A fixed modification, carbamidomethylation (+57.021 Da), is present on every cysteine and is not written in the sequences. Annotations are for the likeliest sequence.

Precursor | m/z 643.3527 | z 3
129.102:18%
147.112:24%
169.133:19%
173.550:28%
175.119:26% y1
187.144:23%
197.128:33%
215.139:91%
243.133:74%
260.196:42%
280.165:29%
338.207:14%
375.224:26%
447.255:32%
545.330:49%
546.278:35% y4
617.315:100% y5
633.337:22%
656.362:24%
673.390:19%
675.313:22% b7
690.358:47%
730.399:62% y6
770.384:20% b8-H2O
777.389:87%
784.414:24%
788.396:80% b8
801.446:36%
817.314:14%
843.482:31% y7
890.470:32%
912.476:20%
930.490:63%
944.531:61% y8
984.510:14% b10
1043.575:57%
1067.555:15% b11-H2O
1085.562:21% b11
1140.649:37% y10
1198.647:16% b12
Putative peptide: KMAADGTIPVTLIASFHR (fairly high)
Matched intensity: 36%; Stretches of unproven order: K1-T7, P9-V10, S15-H17

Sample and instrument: The digesting enzyme was trypsin. Data were collected on Orbitrap Fusion.